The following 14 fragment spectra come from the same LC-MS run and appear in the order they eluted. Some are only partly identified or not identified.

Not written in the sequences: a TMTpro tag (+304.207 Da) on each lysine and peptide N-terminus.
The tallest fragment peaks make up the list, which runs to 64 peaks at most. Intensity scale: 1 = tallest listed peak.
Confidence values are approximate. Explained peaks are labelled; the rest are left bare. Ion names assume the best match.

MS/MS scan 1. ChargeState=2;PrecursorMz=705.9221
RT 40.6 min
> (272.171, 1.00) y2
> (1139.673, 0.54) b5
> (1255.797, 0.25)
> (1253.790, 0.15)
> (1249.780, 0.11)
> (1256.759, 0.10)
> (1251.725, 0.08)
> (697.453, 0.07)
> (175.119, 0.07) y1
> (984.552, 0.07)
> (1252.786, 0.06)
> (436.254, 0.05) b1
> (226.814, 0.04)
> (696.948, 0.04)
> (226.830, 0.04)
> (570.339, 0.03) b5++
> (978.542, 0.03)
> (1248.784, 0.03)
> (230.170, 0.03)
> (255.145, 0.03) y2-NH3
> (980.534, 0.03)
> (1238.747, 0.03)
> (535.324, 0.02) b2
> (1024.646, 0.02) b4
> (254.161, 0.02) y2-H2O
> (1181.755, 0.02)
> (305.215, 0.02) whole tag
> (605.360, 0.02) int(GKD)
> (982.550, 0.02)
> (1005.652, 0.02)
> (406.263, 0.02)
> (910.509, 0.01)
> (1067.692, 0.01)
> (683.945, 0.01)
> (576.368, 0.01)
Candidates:
1) MVGKDPR (0.80)

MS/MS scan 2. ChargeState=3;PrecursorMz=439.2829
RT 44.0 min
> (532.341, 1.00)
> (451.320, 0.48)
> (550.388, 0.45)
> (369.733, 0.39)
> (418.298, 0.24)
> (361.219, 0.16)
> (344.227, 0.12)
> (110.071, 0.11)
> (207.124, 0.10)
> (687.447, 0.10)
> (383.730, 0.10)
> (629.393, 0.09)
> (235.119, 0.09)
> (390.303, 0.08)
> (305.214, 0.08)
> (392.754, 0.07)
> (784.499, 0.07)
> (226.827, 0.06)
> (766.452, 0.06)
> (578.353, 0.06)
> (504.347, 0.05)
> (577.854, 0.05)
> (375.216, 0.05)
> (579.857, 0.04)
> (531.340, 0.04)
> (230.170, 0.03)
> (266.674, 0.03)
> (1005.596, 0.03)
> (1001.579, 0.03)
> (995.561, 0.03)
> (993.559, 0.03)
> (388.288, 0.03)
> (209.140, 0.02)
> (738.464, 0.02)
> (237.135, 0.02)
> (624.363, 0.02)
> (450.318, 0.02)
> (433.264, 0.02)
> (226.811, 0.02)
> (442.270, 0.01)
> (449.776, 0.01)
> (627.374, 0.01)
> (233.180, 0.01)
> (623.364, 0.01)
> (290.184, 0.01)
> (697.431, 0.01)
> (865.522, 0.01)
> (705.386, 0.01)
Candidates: no confident match

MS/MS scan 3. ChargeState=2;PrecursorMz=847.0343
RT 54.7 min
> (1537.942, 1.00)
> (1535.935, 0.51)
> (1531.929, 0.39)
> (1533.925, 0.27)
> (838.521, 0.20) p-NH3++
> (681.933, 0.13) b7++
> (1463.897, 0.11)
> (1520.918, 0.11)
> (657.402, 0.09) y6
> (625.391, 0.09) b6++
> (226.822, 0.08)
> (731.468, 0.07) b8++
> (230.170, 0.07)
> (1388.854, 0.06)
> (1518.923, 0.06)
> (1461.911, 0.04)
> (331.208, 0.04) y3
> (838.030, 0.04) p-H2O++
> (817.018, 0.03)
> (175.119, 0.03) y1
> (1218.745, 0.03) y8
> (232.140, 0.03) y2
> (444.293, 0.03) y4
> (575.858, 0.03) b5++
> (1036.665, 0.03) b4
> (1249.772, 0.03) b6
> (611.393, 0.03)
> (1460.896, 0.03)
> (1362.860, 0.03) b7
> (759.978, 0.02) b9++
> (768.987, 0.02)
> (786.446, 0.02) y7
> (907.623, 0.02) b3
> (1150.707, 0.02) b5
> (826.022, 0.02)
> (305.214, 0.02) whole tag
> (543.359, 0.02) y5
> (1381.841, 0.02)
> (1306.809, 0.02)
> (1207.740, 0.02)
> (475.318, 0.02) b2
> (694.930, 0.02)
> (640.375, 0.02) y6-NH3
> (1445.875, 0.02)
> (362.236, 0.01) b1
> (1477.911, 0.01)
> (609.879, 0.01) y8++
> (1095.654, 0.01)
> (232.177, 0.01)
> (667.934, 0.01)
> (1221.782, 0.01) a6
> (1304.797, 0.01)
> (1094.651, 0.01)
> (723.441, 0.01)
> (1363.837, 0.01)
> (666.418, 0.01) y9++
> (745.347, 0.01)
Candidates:
1) GLKENVIVGR (0.99)
PTMs: only the fixed ones | Chemical formula: C63[13C]14H135N17[15N]4O20 | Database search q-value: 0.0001

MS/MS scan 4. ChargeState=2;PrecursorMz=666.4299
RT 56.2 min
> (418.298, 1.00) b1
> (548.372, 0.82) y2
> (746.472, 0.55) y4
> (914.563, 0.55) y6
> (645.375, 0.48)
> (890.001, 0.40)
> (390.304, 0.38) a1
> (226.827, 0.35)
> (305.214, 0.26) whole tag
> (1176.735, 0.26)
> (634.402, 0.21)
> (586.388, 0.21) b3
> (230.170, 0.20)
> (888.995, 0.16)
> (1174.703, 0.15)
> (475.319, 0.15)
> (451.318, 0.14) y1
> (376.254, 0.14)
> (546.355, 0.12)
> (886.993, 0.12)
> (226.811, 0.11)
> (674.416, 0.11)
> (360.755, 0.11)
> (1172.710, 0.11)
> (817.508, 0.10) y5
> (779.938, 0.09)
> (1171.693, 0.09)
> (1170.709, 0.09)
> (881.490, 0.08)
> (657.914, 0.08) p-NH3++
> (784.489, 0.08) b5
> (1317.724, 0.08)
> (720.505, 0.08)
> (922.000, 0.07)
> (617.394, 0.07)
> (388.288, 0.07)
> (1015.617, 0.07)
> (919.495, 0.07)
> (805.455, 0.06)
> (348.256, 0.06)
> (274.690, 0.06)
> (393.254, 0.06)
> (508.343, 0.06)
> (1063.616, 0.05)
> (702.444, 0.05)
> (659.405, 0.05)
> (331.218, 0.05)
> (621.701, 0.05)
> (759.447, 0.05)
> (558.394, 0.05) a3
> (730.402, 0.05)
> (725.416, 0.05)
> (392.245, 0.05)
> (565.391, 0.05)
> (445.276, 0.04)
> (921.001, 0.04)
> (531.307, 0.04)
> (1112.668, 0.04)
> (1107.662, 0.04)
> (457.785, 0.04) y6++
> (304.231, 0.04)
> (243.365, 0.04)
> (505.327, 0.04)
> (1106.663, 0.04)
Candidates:
1) LPAPTPK (0.65)
Likely also present: AVAAGMNPM(+15.99)DLKR, 3+, precursor 666.71. Ions: b2 475.319, b3 546.355, b4 617.394, b5 674.416, y3 720.505, b6 805.455, b7 919.495

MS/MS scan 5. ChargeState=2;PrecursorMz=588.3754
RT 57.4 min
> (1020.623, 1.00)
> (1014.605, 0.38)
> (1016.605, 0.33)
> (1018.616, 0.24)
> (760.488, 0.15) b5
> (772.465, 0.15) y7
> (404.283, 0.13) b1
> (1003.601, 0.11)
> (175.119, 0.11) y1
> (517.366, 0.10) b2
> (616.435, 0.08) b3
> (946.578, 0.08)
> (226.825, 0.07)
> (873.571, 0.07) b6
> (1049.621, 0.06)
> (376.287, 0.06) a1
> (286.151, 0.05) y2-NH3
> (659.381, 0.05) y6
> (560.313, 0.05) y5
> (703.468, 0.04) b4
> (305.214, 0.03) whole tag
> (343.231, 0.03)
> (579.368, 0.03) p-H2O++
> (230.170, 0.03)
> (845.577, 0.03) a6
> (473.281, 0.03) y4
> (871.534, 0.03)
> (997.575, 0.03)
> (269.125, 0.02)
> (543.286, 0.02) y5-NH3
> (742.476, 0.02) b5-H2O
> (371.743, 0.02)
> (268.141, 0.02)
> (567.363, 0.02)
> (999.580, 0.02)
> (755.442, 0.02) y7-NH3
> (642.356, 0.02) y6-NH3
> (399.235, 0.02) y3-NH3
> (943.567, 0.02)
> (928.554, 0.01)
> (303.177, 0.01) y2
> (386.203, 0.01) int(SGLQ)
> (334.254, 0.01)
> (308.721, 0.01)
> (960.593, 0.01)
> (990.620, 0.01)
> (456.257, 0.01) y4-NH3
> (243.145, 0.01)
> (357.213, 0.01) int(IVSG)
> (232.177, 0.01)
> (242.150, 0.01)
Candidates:
1) VIVSGLQR (0.95)
PTMs: only the fixed ones | Chemical formula: C46[13C]7H95N13[15N]2O14 | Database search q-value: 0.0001

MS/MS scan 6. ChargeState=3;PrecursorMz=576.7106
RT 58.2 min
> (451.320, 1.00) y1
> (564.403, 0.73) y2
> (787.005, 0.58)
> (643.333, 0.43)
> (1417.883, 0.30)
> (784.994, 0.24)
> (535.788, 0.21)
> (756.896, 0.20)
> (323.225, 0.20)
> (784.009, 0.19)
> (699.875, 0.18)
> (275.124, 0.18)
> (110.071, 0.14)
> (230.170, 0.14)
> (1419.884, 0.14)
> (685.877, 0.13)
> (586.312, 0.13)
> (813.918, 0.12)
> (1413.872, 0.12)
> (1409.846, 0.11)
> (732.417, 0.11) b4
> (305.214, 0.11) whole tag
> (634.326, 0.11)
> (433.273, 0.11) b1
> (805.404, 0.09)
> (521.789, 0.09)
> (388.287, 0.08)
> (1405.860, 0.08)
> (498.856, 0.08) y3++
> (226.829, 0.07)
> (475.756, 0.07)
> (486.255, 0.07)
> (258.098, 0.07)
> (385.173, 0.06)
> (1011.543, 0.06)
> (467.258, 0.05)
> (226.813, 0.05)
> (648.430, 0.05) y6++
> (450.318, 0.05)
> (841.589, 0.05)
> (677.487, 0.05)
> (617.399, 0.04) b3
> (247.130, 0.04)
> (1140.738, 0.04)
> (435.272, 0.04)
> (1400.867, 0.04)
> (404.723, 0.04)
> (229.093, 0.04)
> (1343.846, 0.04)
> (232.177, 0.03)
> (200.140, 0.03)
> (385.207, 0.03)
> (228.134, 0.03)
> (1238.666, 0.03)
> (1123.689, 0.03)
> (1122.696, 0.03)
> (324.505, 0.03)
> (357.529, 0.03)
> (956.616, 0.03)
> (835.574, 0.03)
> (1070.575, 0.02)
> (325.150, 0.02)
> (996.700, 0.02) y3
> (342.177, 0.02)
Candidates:
1) QALDKLK (0.65)

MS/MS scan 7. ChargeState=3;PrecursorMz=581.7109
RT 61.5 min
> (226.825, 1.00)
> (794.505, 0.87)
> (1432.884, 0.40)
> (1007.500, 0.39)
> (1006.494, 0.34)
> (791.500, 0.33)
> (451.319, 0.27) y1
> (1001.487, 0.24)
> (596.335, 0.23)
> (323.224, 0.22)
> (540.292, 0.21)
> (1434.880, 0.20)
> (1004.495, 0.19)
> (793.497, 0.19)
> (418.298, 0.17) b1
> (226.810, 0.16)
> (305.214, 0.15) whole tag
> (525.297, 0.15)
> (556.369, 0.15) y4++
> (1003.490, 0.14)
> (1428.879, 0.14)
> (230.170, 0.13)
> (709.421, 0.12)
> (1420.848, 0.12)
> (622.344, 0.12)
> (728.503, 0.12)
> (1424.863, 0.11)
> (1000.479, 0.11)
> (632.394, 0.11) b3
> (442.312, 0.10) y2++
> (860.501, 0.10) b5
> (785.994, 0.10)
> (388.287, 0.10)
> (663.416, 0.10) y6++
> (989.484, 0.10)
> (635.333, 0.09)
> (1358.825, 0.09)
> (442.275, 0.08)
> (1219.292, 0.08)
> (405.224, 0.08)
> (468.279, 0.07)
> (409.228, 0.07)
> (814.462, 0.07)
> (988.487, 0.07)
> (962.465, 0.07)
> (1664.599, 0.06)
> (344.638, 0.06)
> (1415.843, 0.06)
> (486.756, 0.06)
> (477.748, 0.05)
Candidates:
1) IVDIDKK (0.45)

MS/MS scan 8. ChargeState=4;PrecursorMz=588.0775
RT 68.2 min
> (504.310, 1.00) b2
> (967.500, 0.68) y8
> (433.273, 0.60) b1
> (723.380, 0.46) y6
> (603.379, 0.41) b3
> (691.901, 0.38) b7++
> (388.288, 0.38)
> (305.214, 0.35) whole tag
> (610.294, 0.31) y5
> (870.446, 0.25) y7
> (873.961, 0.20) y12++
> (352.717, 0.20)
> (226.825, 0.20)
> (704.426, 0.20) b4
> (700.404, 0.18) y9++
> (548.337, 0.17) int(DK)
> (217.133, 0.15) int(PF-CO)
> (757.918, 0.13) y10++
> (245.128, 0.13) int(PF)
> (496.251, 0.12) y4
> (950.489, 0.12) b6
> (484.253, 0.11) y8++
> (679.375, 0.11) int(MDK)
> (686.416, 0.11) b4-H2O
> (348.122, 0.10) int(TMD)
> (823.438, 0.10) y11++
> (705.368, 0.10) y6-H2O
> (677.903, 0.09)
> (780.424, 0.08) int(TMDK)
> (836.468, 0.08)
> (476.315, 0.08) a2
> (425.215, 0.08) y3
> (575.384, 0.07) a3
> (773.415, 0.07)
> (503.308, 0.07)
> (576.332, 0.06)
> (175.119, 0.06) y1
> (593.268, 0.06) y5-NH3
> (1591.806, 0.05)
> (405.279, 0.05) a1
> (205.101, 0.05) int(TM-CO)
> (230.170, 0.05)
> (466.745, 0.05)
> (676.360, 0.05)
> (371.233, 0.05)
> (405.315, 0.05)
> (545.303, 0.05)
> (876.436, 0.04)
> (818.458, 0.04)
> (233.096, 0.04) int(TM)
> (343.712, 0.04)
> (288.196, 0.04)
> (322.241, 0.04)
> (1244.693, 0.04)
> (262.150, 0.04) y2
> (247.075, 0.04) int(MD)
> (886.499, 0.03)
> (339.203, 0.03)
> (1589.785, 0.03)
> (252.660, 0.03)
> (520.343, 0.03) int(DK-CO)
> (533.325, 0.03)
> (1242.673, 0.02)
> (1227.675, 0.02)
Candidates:
1) QAVTMDKPFLNAYSR (0.99)
PTMs: only the fixed ones | Chemical formula: C93[13C]14H171N23[15N]4O29S | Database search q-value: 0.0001
Likely also present: QQDEALDLLQER, 3+, precursor 587.98. Ions: y4 545.303, b3 676.360, y6 773.415, b5 876.436, y7 886.499

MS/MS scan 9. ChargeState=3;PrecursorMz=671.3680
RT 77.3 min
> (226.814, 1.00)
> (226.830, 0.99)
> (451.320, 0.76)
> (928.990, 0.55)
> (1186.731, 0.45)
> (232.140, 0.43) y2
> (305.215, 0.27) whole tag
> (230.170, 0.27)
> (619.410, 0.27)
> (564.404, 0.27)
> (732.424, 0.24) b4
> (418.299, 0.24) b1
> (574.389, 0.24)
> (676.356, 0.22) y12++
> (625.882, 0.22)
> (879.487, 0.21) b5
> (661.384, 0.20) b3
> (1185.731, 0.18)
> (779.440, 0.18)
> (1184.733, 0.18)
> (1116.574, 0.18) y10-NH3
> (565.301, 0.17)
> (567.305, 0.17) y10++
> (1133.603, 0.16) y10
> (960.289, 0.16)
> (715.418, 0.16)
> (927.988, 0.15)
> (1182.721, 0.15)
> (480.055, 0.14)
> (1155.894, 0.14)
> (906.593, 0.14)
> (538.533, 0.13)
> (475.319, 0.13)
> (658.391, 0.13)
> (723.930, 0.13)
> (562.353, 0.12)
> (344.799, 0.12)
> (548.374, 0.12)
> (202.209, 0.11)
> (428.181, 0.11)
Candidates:
1) LQDAFPVLYTGRDGR (0.75)

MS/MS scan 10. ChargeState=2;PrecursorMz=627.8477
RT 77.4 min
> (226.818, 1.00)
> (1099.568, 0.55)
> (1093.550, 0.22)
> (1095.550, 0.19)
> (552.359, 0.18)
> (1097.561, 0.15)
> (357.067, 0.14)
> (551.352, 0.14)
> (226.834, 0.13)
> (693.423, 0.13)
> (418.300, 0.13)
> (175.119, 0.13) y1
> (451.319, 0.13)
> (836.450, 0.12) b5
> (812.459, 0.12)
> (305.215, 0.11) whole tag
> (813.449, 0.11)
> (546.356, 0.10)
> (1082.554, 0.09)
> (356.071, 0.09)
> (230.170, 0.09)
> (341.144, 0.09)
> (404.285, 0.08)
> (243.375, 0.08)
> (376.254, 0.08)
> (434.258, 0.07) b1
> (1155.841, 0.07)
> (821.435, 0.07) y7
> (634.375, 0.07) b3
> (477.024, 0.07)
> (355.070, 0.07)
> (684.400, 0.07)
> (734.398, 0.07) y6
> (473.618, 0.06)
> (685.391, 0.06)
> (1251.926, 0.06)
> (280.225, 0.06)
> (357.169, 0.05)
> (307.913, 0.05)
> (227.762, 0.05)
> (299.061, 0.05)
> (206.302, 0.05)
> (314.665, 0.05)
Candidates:
1) ESLMALMR (0.80)

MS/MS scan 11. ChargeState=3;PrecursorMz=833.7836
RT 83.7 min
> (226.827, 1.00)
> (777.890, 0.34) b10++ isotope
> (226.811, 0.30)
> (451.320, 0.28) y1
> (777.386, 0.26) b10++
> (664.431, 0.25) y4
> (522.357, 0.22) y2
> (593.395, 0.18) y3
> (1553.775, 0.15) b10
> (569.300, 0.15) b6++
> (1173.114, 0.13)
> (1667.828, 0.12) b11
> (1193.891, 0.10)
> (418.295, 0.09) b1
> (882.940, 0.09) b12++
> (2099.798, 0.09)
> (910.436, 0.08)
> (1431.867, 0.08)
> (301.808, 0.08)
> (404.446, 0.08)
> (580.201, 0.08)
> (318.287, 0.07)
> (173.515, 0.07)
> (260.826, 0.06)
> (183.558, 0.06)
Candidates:
1) LFRDWDAMVDNPAAAAK (0.99)
PTMs: only the fixed ones | Chemical formula: C100[13C]14H177N25[15N]4O31S | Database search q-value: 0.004

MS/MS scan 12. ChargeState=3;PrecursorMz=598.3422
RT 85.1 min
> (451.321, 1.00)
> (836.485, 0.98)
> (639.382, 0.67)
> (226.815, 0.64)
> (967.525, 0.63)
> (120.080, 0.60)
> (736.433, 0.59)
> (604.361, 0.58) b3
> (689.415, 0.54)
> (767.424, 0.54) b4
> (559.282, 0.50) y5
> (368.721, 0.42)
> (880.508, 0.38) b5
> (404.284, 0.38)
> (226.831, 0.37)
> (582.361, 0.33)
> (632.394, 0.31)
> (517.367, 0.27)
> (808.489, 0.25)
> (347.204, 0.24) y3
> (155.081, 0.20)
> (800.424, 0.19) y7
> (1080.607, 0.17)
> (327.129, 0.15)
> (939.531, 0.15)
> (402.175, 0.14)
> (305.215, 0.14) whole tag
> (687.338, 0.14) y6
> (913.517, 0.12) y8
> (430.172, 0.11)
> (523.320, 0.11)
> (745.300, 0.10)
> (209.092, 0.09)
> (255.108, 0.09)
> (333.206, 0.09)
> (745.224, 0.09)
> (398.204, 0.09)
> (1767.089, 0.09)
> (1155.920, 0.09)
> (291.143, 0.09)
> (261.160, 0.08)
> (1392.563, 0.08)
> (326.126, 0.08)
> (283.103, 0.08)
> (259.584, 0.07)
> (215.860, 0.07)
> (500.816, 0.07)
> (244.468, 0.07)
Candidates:
1) LADYLLLQPDTAR (0.98)
PTMs: only the fixed ones | Chemical formula: C75[13C]7H134N18[15N]2O24 | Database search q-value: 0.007

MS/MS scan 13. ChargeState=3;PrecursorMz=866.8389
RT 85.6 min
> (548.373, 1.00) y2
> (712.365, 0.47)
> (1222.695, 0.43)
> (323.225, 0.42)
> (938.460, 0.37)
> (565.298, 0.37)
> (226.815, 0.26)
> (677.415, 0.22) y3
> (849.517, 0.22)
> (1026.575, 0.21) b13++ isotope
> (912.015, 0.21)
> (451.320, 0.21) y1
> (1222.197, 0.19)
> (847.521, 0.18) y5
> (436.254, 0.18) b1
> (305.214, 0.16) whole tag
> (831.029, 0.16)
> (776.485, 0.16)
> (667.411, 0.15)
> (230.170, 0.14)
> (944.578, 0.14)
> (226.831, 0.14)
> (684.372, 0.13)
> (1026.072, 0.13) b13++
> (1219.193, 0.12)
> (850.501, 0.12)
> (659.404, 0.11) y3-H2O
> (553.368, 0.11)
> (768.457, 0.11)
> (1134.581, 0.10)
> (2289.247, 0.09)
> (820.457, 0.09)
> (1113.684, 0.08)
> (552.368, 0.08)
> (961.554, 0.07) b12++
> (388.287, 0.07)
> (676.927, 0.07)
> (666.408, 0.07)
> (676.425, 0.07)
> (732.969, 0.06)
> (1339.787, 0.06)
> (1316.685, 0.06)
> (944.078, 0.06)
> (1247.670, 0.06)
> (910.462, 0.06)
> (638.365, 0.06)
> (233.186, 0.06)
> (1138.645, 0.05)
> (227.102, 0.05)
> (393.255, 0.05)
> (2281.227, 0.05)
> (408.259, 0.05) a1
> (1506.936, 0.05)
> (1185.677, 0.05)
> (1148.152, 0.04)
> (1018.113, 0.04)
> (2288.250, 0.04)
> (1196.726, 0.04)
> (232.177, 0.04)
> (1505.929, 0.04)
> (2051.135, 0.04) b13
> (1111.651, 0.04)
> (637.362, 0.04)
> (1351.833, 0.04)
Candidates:
1) MLPSKEVEQTGLEPK (0.65)

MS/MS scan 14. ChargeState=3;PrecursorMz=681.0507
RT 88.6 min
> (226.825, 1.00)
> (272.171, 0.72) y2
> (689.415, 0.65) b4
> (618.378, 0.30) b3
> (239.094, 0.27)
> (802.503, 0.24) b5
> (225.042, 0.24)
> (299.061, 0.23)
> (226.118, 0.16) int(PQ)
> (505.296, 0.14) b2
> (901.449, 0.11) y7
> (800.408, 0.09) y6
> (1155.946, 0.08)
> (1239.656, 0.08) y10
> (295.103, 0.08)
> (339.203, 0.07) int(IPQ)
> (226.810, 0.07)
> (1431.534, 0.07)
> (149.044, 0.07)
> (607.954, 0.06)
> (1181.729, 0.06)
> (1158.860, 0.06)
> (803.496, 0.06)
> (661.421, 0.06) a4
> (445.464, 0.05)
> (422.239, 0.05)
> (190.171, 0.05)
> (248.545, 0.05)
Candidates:
1) AELAIPQLTWLNDPR (0.98)
PTMs: only the fixed ones | Chemical formula: C87[13C]7H150N22[15N]2O26 | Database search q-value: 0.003

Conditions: Digested with trypsin. Which instrument? Orbitrap Fusion Lumos.